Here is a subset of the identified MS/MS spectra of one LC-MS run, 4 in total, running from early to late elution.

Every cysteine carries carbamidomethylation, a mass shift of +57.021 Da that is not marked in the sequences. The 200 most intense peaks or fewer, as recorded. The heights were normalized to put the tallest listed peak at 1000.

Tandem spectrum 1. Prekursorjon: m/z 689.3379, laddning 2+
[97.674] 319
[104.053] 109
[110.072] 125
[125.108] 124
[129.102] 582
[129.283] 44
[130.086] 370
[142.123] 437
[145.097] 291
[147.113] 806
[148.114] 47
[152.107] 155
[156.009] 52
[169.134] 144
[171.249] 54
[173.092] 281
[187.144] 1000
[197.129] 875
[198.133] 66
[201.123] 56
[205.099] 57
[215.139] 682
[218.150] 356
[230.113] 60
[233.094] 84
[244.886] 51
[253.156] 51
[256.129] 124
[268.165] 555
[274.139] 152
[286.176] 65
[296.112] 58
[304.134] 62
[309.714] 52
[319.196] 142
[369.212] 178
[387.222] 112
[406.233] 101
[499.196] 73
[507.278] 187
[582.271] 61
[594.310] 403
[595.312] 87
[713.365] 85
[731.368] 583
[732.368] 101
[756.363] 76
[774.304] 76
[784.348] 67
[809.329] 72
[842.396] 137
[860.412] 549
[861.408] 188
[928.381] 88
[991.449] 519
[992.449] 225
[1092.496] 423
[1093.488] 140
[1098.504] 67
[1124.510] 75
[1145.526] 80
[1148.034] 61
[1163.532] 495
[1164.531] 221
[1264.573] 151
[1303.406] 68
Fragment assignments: 104.053 imm M; 110.072 imm H; 129.102 y1-18; 130.086 y1-17; 145.097 internal-TA-28; 147.113 y1; 173.092 internal-TA; 187.144 a2; 197.129 b2-18; 198.133 b2-18 iso1; 201.123 y2-17; 205.099 internal-TM-28; 215.139 b2; 218.150 y2; 233.094 internal-TM; 256.129 internal-TAT-18; 268.165 b3-18; 274.139 internal-TAT; 286.176 b3; 304.134 internal-ATM; 319.196 y3; 369.212 b4-18; 387.222 b4; 406.233 y4; 499.196 internal-TMEH; 507.278 y5; 582.271 y11^2+; 594.310 y6; 595.312 y6 iso1; 713.365 y7-18; 731.368 y7; 732.368 y7 iso1; 842.396 y8-18; 860.412 y8; 861.408 y8 iso1; 991.449 y9; 992.449 y9 iso1; 1092.496 y10; 1145.526 y11-18; 1163.532 y11; 1164.531 y11 iso1; 1264.573 y12
Peptide: LTATMEHSTSTAK
Estimated probability: 0.99
Close rivals: nothing close
Explained intensity: 83%; Observed mass: 1376.661 Da

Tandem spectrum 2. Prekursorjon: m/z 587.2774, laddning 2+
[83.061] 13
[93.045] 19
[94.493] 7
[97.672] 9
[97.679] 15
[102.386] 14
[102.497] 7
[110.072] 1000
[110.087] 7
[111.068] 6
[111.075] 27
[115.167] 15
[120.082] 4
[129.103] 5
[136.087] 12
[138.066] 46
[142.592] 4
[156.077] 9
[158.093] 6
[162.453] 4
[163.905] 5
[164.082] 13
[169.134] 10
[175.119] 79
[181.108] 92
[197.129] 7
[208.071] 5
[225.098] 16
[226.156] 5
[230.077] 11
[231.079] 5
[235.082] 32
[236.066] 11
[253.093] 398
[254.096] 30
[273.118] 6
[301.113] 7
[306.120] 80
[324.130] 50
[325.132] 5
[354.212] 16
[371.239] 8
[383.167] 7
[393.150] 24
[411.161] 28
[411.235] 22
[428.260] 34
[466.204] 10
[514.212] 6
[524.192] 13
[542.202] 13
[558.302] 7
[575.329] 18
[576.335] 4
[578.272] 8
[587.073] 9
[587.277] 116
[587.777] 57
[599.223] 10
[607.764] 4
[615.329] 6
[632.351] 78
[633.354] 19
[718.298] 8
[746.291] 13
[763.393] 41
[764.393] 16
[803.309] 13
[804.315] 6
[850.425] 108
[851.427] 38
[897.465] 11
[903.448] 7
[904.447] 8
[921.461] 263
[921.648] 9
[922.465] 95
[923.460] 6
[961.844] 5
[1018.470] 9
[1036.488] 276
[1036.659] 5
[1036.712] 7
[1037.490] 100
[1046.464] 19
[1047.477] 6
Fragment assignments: 110.072 imm H; 111.075 imm H iso1; 120.082 imm F; 158.093 y1-17; 169.134 internal-PV-28; 175.119 y1; 197.129 internal-PV; 225.098 a2; 235.082 b2-18; 253.093 b2; 254.096 b2 iso1; 306.120 b3-18; 324.130 b3; 325.132 b3 iso1; 354.212 y3-17; 371.239 y3; 383.167 a4; 393.150 b4-18; 411.161 b4; 411.235 y4-17; 428.260 y4; 524.192 b5-18; 542.202 b5; 558.302 y5-17; 575.329 y5; 576.335 y5 iso1; 578.272 p-18^2+; 587.277 p^2+; 587.777 p^2+ iso1; 599.223 b6; 615.329 y6-17; 632.351 y6; 633.354 y6 iso1; 718.298 a7; 746.291 b7; 763.393 y7; 764.393 y7 iso1; 803.309 b8; 804.315 b8 iso1; 850.425 y8; 851.427 y8 iso1; 903.448 y9-18; 904.447 y9-18 iso1; 921.461 y9; 922.465 y9 iso1; 923.460 y9 iso2; 1018.470 y10-18; 1036.488 y10; 1037.490 y10 iso1
Peptide: HDASMGFGPVR
Estimated probability: 0.99
Close rivals: nothing close
Explained intensity: 88%; Observed mass: 1172.540 Da

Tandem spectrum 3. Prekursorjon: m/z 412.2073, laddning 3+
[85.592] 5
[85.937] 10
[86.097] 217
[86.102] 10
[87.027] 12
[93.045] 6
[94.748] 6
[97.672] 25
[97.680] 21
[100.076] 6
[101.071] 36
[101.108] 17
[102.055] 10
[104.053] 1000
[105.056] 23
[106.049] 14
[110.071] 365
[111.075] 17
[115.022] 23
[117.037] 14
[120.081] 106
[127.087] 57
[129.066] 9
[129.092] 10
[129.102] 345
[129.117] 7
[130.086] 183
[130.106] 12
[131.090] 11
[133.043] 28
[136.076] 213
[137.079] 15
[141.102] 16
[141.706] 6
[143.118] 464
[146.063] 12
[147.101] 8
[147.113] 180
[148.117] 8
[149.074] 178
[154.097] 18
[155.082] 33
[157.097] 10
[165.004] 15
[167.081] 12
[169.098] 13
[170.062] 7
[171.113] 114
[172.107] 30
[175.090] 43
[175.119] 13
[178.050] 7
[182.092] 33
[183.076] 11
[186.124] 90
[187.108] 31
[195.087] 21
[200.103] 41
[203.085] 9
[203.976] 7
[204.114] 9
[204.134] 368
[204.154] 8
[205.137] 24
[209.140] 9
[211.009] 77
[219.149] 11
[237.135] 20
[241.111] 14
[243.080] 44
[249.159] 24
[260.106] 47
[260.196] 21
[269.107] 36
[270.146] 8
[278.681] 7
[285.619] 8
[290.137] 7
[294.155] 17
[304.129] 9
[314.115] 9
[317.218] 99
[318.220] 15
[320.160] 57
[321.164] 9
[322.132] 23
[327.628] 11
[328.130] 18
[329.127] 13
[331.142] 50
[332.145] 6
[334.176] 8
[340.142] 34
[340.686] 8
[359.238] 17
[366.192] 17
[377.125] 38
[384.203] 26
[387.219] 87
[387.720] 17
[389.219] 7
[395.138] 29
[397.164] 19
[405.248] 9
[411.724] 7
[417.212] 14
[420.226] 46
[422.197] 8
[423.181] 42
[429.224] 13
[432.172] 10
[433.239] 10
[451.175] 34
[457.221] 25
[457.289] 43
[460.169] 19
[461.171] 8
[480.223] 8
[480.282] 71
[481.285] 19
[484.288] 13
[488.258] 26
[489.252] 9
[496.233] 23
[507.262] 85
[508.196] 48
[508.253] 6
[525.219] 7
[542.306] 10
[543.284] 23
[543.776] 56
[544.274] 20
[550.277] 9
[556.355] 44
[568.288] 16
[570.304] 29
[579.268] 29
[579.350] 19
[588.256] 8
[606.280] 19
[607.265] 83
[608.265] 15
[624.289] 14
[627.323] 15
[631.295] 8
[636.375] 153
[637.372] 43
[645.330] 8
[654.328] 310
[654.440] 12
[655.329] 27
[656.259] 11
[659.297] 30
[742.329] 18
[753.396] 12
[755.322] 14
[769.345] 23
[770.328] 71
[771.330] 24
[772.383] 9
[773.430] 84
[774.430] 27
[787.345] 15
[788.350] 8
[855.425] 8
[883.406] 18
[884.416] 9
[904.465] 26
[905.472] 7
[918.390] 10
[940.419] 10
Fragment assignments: 86.097 imm L/I; 101.071 imm Q; 101.108 imm K; 104.053 imm M; 105.056 imm M iso1; 110.071 imm H; 111.075 imm H iso1; 129.102 y1-18; 130.086 y1-17; 130.106 y1-18 iso1; 131.090 y1-17 iso1; 136.076 imm Y; 137.079 imm Y iso1; 143.118 internal-LG-28; 147.113 y1; 148.117 y1 iso1; 157.097 internal-GV; 171.113 internal-LG; 172.107 internal-QA-28; 175.090 internal-AM-28; 186.124 y2-18; 187.108 y2-17; 195.087 internal-HG; 200.103 internal-QA; 203.085 internal-AM; 204.134 y2; 205.137 y2 iso1; 241.111 internal-MH-28; 243.080 b2-17; 260.106 b2; 269.107 internal-MH; 294.155 internal-HGV; 314.115 b3-17; 317.218 y3; 318.220 y3 iso1; 320.160 internal-GVY; 321.164 internal-GVY iso1; 331.142 b3; 332.145 b3 iso1; 334.176 internal-YLG; 340.142 internal-AMH; 387.219 y7^2+; 387.720 y7^2+ iso1; 397.164 internal-AMHG; 457.221 internal-HGVY; 480.282 y4; 481.285 y4 iso1; 488.258 y9^2+; 543.776 y10-17^2+; 544.274 y10-17^2+ iso1; 579.350 y5; 636.375 y6; 656.259 b6; 773.430 y7; 774.430 y7 iso1; 904.465 y8; 905.472 y8 iso1; 918.390 b8
Peptide: MQAMHGVYLGK
Estimated probability: 0.99
Close rivals: nothing close
Explained intensity: 65%; Observed mass: 1233.600 Da
Probably mixed in: HVFPSIVGRPK, 3+, precursor 412.91. Ions: 237.135 b2; 384.203 b3; 457.289 y4; 556.355 y5; 568.288 b5

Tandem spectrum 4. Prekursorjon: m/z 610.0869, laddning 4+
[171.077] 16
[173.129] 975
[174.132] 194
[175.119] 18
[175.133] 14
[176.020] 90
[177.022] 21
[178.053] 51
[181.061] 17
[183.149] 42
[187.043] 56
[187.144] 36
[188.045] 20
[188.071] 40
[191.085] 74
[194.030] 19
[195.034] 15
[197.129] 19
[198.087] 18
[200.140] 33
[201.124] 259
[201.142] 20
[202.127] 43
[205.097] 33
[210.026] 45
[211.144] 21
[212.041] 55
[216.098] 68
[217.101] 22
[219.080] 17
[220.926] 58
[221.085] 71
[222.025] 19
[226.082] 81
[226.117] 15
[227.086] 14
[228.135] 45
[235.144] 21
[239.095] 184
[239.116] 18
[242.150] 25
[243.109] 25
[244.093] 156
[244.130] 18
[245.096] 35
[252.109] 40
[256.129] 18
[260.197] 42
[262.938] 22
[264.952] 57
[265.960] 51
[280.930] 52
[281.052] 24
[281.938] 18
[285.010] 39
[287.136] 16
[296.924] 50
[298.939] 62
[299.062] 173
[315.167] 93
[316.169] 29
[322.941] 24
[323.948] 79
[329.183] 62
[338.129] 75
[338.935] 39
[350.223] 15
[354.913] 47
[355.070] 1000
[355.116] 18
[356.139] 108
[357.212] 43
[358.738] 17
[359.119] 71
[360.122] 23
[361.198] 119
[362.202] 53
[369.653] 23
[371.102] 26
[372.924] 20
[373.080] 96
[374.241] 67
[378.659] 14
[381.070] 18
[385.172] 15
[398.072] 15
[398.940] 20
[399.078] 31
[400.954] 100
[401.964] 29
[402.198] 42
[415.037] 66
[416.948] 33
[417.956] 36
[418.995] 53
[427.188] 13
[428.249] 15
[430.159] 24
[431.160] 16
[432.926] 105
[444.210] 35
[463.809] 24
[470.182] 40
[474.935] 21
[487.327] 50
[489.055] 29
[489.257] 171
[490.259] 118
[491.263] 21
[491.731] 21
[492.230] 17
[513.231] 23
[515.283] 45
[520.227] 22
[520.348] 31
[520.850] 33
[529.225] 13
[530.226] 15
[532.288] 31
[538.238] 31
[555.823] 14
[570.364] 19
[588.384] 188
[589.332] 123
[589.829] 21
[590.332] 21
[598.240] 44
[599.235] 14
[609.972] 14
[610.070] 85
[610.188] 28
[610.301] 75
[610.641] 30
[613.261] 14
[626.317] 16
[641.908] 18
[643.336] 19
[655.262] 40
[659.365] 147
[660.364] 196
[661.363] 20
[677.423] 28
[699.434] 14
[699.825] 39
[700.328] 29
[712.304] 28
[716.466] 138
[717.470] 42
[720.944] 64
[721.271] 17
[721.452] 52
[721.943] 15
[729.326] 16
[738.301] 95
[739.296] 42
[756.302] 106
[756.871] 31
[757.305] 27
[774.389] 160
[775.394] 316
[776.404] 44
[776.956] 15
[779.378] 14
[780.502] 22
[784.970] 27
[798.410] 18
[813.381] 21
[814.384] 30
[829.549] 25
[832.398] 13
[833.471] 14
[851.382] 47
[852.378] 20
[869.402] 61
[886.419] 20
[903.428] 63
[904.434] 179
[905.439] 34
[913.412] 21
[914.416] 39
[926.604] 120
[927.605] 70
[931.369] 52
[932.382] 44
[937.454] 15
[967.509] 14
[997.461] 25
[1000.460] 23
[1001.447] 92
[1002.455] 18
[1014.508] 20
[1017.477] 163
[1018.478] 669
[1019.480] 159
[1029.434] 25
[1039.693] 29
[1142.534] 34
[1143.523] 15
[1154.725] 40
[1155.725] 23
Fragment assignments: 191.085 a2; 219.080 b2; 260.197 y2; 338.129 b3-18; 350.223 y6-17^2+; 356.139 b3; 357.212 y3-17; 358.738 y6^2+; 369.653 b7-18^2+; 374.241 y3; 378.659 b7^2+; 463.809 y8^2+; 470.182 b4; 487.327 y4; 520.348 y9^2+; 520.850 y9^2+ iso1; 570.364 y5-18; 598.240 b5; 641.908 y11^2+; 655.262 b6; 677.423 y12^2+; 699.434 y6-17; 699.825 b13^2+; 700.328 b13^2+ iso1; 716.466 y6; 717.470 y6 iso1; 720.944 y13^2+; 721.452 y13^2+ iso1; 738.301 b7-18; 756.302 b7; 757.305 b7 iso1; 784.970 y14^2+; 829.549 y7; 851.382 b8-18; 852.378 b8-18 iso1; 869.402 b8; 926.604 y8; 927.605 y8 iso1; 997.461 b9; 1039.693 y9; 1154.725 y10; 1155.725 y10 iso1
Peptide: SMHNQGTLQSAKDLPIKTINIK
Estimated probability: 0.99
Close rivals: nothing close
Explained intensity: 16%; Observed mass: 2436.318 Da

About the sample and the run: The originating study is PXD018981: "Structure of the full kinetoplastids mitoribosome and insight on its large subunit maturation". Species in the dataset: Leishmania tarentolae and Trypanosoma cruzi cruzi. The proteins had been digested by trypsin. Instrument used: Q Exactive. Fragmentation used: HCD.